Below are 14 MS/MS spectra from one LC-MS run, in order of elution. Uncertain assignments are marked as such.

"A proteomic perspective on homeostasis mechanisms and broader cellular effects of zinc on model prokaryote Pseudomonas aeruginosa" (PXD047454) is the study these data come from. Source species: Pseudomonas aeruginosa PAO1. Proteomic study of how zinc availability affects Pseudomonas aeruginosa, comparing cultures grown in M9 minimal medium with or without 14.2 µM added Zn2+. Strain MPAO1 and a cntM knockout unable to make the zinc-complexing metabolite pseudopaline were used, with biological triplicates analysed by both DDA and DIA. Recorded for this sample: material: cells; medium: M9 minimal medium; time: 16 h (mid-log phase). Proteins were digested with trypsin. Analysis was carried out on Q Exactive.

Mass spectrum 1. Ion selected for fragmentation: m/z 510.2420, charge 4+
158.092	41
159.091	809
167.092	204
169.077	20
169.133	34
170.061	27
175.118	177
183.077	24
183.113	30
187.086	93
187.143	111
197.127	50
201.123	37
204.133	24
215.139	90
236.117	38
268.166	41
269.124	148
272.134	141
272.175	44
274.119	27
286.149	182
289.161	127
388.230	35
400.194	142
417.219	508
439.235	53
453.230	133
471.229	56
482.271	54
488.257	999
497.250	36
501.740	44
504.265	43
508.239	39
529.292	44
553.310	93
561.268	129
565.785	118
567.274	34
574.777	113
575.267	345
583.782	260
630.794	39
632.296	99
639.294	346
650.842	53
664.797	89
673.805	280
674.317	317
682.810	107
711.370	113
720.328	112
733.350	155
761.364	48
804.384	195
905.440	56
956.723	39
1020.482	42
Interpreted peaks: 158.092 [y1-NH3]; 159.091 [immonium W]; 169.133 [int. PV-CO]; 175.118 [y1]; 197.127 [int. PV]; 236.117 [y4-NH3^2]; 268.166 [int. PVA]; 269.124 [b2-NH3]; 272.134 [y2-NH3]; 274.119 [int. SW]; 286.149 [b2]; 289.161 [y2]; 400.194 [y3-NH3]; 417.219 [y3]; 453.230 [b8^2]; 471.229 [y4-NH3]; 482.271 [b4]; 488.257 [y4]; 501.740 [b9-H2O^2]; 553.310 [b5]; 575.267 [b10^2]; 639.294 [b11^2]; 673.805 [b12-H2O^2]; 682.810 [b12^2]; 711.370 [b7]; 761.364 [y6]; 1020.482 [b9]
First choice: ERPVATGH(cam)DEQSWAQNR
Estimated confidence: 70%
Precursor neutral mass: 2036.939 Da

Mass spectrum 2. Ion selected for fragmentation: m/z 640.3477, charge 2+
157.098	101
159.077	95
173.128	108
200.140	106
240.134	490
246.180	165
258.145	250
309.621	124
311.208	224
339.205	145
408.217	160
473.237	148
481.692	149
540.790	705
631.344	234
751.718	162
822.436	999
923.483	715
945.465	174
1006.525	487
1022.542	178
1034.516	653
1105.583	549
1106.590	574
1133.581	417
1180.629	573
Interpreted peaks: 157.098 [b2]; 159.077 [int. GT]; 240.134 [b3-H2O]; 246.180 [y2]; 258.145 [b3]; 339.205 [b4-H2O]; 631.344 [precursor-H2O^2]; 822.436 [y8]; 923.483 [y9]; 945.465 [b10-H2O]; 1006.525 [a11]; 1022.542 [y10]; 1034.516 [b11]; 1105.583 [y11-H2O]; 1106.590 [y11-NH3]; 1133.581 [b12]; 1180.629 [y12]
First choice: VGTVTPDVATAVK and a sodium ion in place of a proton (+21.982 Da), position not fixed by the fragments
Estimated confidence: 90%
Precursor neutral mass: 1278.681 Da

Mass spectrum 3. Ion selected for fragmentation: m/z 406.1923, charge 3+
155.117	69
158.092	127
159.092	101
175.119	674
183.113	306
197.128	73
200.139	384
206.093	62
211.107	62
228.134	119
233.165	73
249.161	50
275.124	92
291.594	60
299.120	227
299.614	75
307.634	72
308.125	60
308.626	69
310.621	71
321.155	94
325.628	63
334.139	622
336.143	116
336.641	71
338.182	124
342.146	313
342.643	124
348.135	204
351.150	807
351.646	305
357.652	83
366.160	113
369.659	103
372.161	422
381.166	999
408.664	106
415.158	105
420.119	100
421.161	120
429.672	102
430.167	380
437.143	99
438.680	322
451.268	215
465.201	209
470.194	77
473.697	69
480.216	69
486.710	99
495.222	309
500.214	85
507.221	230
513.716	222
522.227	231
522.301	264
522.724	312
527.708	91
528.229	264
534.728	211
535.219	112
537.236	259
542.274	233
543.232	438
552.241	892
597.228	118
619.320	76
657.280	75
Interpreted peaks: 158.092 [y1-NH3]; 175.119 [y1]; 200.139 [a2]; 211.107 [b2-NH3]; 228.134 [b2]; 321.155 [y2-NH3]; 338.182 [y2]; 429.672 [y7-H2O^2]; 430.167 [y7-NH3^2]; 438.680 [y7^2]; 451.268 [y3]; 486.710 [y8-NH3^2]; 495.222 [y8^2]; 522.301 [y4]; 543.232 [y9-H2O^2]; 552.241 [y9^2]; 619.320 [y5-NH3]
First choice: INIDSNALYR and a calcium ion in place of two protons (+37.947 Da), position not fixed by the fragments
Estimated confidence: 90%
Precursor neutral mass: 1215.555 Da

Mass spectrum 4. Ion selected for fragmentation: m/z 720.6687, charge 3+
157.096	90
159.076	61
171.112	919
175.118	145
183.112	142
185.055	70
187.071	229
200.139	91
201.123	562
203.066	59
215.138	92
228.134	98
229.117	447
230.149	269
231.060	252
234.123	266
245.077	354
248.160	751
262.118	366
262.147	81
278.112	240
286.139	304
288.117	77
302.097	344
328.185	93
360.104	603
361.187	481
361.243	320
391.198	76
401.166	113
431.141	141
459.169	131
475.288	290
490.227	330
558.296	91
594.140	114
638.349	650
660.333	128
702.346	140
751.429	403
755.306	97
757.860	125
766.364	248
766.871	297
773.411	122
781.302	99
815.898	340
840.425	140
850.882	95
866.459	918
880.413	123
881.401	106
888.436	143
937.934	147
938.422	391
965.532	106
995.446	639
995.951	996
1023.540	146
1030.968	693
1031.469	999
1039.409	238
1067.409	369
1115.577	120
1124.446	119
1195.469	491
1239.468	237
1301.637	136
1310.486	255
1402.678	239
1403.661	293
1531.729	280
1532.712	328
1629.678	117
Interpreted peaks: 157.096 [int. GV]; 159.076 [int. TG]; 171.112 [b2]; 187.071 [int. AD]; 200.139 [int. NL-CO]; 201.123 [int. EV-CO]; 203.066 [int. DD-CO]; 215.138 [int. LT]; 228.134 [int. NL]; 229.117 [int. EV]; 230.149 [y2-H2O]; 231.060 [int. DD]; 245.077 [int. DE]; 248.160 [y2]; 278.112 [int. YN]; 286.139 [b3]; 288.117 [int. ETG]; 302.097 [int. ADD]; 328.185 [int. VDI]; 360.104 [int. DDE]; 361.243 [y3]; 391.198 [int. IYN]; 401.166 [b4]; 431.141 [int. ADDE]; 459.169 [int. DDEV]; 475.288 [y4]; 638.349 [y5]; 751.429 [y6]; 766.364 [y14^2]; 766.871 [y14^2 M+1]; 815.898 [y15^2]; 866.459 [y7]; 880.413 [y16^2]; 937.934 [y17^2]; 965.532 [y8]; 995.446 [y18^2]; 995.951 [y18^2 M+1]; 1030.968 [y19^2]; 1031.469 [y19^2 M+1]; 1039.409 [a10]; 1067.409 [b10]; 1195.469 [b12]; 1301.637 [y12]; 1402.678 [y13]; 1531.729 [y14]
First choice: VADDEVETGEAGVDIYNLTK plus a sodium ion in place of a proton (+21.982 Da), site not determined
Estimated confidence: 90%
Precursor neutral mass: 2158.984 Da

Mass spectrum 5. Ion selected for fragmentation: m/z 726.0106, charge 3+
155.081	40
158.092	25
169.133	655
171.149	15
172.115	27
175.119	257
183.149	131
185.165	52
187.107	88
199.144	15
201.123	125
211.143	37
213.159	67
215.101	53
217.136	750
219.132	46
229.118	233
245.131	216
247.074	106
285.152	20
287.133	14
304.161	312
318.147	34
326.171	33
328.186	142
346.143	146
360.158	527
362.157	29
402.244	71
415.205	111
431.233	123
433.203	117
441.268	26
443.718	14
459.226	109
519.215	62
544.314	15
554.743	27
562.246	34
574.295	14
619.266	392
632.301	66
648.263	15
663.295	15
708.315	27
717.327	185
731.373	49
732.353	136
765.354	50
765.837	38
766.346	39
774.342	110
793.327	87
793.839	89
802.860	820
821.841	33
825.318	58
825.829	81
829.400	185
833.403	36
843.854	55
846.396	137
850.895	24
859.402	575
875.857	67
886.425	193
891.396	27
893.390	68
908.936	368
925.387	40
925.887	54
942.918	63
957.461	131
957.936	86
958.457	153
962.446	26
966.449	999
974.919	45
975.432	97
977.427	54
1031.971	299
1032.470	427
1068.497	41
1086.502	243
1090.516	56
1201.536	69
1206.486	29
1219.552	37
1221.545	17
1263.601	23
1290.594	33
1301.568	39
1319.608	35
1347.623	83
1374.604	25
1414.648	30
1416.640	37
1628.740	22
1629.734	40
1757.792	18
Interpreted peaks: 155.081 [int. GP]; 158.092 [y1-NH3]; 175.119 [y1]; 183.149 [int. PI-CO]; 185.165 [int. VL-CO]; 187.107 [int. DV-CO]; 211.143 [int. PI]; 213.159 [int. VL]; 215.101 [int. DV]; 217.136 [a2]; 245.131 [b2]; 247.074 [int. MD]; 285.152 [int. LGN]; 287.133 [y2-NH3]; 304.161 [y2]; 328.186 [int. DVL]; 346.143 [int. MDV]; 360.158 [b3]; 415.205 [y7^2]; 431.233 [a4]; 433.203 [y3]; 443.718 [y8^2]; 459.226 [b4]; 562.246 [y4]; 619.266 [y5]; 708.315 [y13-H2O^2]; 717.327 [y13^2]; 732.353 [y6]; 765.837 [y14-NH3^2]; 774.342 [y14^2]; 802.860 [y15^2]; 829.400 [y7]; 850.895 [y16-NH3^2]; 859.402 [y16^2]; 886.425 [y8]; 908.936 [y17^2]; 957.461 [y9]; 957.936 [y18-NH3^2]; 958.457 [y9 M+1]; 966.449 [y18^2]; 1031.971 [y19^2]; 1032.470 [y19^2 M+1]; 1068.497 [y10-H2O]; 1086.502 [y10]; 1090.516 [b10]; 1206.486 [y11-NH3]; 1219.552 [b11]; 1290.594 [b12]; 1347.623 [b13]
First choice: IMDVLGNPIDEAGPIGEEER with a sodium ion in place of a proton (+21.982 Da) (unlocalised)
Estimated confidence: 90%
Precursor neutral mass: 2175.010 Da

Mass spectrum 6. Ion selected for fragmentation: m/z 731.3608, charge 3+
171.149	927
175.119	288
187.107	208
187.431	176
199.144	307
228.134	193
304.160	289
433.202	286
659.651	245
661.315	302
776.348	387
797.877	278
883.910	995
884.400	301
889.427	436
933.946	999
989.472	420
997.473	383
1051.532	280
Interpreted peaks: 171.149 [a2]; 175.119 [y1]; 199.144 [b2]; 228.134 [int. VQ]; 304.160 [y2]; 433.202 [y3]; 661.315 [y5]; 776.348 [y6]; 797.877 [y13^2]; 883.910 [y15^2]; 889.427 [y7]; 997.473 [y17^2]
First choice: VVQVGDEVEVQVLDIDEER, carrying a sodium ion in place of a proton (+21.982 Da) at an undetermined site
Estimated confidence: 90%
Precursor neutral mass: 2191.061 Da

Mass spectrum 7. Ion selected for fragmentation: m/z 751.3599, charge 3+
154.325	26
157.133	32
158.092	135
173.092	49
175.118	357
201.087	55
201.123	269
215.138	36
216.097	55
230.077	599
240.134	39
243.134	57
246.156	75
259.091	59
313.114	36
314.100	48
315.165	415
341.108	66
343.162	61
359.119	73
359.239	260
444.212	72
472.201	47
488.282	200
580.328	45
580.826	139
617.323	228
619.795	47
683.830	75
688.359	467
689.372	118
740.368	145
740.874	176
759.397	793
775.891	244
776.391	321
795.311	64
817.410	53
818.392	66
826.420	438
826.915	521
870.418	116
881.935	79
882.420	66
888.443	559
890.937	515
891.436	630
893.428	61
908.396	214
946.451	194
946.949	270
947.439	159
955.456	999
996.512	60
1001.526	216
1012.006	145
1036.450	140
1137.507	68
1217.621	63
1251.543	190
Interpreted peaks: none
First choice: no reliable match
Precursor neutral mass: 2251.058 Da

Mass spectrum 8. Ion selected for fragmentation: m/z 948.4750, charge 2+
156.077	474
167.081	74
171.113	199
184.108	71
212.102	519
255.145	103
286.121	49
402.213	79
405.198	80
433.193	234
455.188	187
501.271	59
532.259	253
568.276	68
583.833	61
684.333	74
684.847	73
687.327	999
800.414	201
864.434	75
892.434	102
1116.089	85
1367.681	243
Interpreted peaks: 156.077 [y1]; 171.113 [b2]; 184.108 [int. PN-CO]; 212.102 [int. PN]; 255.145 [y2]; 286.121 [int. PGM]; 402.213 [y3]; 433.193 [int. PGMF]; 455.188 [int. PNNE]; 532.259 [int. PGMFV]; 687.327 [y6]; 800.414 [y7]; 1367.681 [y12]
First choice: AVFPNPNNELLPGMFVH
Estimated confidence: 90%
Monoisotopic mass: 1894.9400 Da
Mass error: -2.4 ppm
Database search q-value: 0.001
Precursor neutral mass: 1894.935 Da
Stretches of unproven order: A1-V2, F3-N5, P6-L10, P12-M14

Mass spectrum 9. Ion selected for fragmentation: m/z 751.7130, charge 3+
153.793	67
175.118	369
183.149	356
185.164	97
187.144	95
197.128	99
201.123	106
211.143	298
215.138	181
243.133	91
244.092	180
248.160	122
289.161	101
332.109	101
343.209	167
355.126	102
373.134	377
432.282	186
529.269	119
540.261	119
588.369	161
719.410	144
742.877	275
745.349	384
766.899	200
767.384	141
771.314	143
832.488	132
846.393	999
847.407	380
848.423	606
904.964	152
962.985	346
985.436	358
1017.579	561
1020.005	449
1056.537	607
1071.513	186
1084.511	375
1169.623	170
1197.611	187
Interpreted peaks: 175.118 [y1]; 183.149 [int. LP-CO]; 187.144 [a2]; 197.128 [b2-H2O]; 211.143 [int. LP]; 215.138 [b2]; 332.109 [int. TDD]; 343.209 [y3]; 540.261 [b5-H2O]; 745.349 [y7]; 766.899 [y14^2]; 846.393 [y8]; 848.423 [y15^2]; 904.964 [y16^2]; 985.436 [b8]; 1020.005 [y18^2]; 1056.537 [y10]; 1084.511 [b9]; 1169.623 [y11]; 1197.611 [b10]
First choice: LTDDLYLEVLPITGSEEAPR with a sodium ion in place of a proton (+21.982 Da); the site is not settled
Estimated confidence: 90%
Precursor neutral mass: 2252.117 Da

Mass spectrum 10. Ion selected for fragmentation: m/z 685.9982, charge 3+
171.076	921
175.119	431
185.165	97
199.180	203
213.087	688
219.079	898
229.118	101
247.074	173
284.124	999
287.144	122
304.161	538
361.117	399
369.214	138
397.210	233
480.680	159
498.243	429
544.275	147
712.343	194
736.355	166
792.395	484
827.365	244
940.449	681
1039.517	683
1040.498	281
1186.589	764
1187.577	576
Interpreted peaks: 175.119 [y1]; 213.087 [int. PD]; 219.079 [a2]; 229.118 [int. ID]; 247.074 [b2]; 284.124 [int. PDA]; 304.161 [y2]; 361.117 [b4]; 397.210 [int. LPDA]; 498.243 [y3]; 544.275 [int. PDALF]; 712.343 [y5]; 827.365 [y6]; 940.449 [y7]; 1039.517 [y8]; 1186.589 [y9]
First choice: DMGGLPDALFVIDVDH(cam)ER
Estimated confidence: 70%
Precursor neutral mass: 2054.973 Da

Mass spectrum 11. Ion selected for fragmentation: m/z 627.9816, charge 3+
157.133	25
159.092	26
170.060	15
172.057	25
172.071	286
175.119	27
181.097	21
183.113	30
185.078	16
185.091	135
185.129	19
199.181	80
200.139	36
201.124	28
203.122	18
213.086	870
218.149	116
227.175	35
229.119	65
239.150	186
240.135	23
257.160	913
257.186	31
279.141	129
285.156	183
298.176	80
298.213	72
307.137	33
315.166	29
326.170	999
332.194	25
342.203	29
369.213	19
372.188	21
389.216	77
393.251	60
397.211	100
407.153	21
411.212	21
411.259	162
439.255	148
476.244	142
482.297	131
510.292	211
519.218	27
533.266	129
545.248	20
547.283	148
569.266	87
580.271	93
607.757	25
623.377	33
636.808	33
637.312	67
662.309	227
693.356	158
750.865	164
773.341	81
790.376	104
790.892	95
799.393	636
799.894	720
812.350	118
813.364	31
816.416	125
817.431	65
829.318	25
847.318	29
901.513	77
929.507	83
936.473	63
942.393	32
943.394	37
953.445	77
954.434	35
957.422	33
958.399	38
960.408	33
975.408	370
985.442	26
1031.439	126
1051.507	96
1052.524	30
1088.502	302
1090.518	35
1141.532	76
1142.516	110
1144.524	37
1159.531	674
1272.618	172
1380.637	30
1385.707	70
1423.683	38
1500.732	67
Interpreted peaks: 172.071 [b3]; 200.139 [y2-H2O]; 201.124 [y2-NH3]; 218.149 [y2]; 257.160 [a4]; 285.156 [b4]; 298.213 [int. LIA]; 315.166 [y3-NH3]; 326.170 [int. IPD]; 332.194 [y3]; 342.203 [int. DLI]; 372.188 [y4-NH3]; 389.216 [y4]; 439.255 [int. IPDL]; 476.244 [y5]; 510.292 [int. PDLIA]; 547.283 [y6]; 580.271 [y11^2]; 623.377 [int. PDLIAI]; 636.808 [y12^2]; 693.356 [y13^2]; 750.865 [y14^2]; 790.376 [y15-H2O^2]; 790.892 [y15-NH3^2]; 799.393 [y15^2]; 799.894 [y15^2 M+1]; 812.350 [y8]; 958.399 [y9-NH3]; 975.408 [y9]; 1088.502 [y10]; 1141.532 [y11-H2O]; 1142.516 [y11-NH3]; 1159.531 [y11]; 1272.618 [y12]; 1385.707 [y13]; 1500.732 [y14]
First choice: GGGIPDLIAIYQDASGNAK with a sodium ion in place of a proton (+21.982 Da); the site is not settled
Estimated confidence: 90%
Precursor neutral mass: 1880.923 Da

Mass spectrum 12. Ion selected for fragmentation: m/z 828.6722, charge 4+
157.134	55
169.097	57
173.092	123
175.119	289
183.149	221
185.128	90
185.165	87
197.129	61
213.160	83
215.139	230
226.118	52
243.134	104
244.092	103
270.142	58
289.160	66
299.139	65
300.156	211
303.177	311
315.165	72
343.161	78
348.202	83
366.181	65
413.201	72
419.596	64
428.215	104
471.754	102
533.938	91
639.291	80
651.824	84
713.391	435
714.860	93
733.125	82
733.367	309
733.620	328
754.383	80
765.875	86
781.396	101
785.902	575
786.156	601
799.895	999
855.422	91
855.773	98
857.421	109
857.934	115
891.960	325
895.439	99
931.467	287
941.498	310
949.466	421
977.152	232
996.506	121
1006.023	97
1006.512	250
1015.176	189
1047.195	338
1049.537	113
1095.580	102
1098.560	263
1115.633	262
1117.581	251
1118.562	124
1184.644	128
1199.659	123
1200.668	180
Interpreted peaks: 173.092 [b2]; 175.119 [y1]; 270.142 [b3]; 300.156 [int. LDA]; 303.177 [y2]; 348.202 [int. PLH]; 413.201 [int. PSLD]; 713.391 [y6]; 781.396 [y20^3]; 799.895 [y13^2]; 857.421 [b8]; 891.960 [y15^2]; 931.467 [y24^3]; 949.466 [y16^2]; 977.152 [y25^3]; 1006.023 [y17^2]; 1047.195 [y27^3]; 1049.537 [y18^2]
First choice: TAPLHLDSLFPSLDAIPEQYRPDAPIEQR plus a sodium ion in place of a proton (+21.982 Da), site not determined
Estimated confidence: 90%
Precursor neutral mass: 3310.660 Da

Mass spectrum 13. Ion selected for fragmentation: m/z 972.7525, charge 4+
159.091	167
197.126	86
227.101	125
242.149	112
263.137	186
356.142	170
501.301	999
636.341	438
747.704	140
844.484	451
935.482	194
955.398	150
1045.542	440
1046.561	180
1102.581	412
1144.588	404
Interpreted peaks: 159.091 [immonium W]; 197.126 [int. VP]; 227.101 [int. PE]; 242.149 [y5-H2O^2]; 356.142 [int. PEE]; 501.301 [y5]; 636.341 [b6-H2O]; 844.484 [y8]; 1045.542 [b20^2]; 1102.581 [y32^3]; 1144.588 [y12]
First choice: IDKPEANPDNIKN(deam)GLAALDVIPEEWGGDAPFVPVSAK
Estimated confidence: 30%
Lower-ranked matches: IDKPEANPDNIKNGLAALDVIPEEWGGDAPFVPVSAK at M+1, 20%; IDKPEANPDN(deam)IKNGLAALDVIPEEWGGDAPFVPVSAK, 5%
A deamidated peptide is hard to tell from a heavier isotope of the unmodified one.
Precursor neutral mass: 3886.981 Da

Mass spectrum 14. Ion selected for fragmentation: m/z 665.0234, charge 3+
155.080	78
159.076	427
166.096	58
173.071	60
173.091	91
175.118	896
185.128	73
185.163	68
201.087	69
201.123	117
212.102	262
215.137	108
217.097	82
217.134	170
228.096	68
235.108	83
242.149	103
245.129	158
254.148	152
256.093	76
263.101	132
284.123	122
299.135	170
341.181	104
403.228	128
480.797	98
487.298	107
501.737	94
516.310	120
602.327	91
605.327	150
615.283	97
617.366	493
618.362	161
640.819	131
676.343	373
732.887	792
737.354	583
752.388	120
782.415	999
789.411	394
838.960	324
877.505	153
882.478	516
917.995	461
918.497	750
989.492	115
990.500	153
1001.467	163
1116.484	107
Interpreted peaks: 159.076 [b2]; 175.118 [y1]; 185.128 [int. IA]; 201.123 [int. SL]; 212.102 [b3-H2O]; 215.137 [int. TL]; 242.149 [int. IAG]; 299.135 [b4-H2O]; 403.228 [y3]; 516.310 [y4]; 617.366 [y5]; 640.819 [y12^2]; 676.343 [y13^2]; 732.887 [y14^2]; 782.415 [y15^2]; 789.411 [y7]; 838.960 [y16^2]; 882.478 [y17^2]; 917.995 [y18^2]; 918.497 [y18^2 M+1]
First choice: ASASLVIAGLVAEGDTLIDR + a sodium ion in place of a proton (+21.982 Da) (site open)
Estimated confidence: 90%
Precursor neutral mass: 1992.048 Da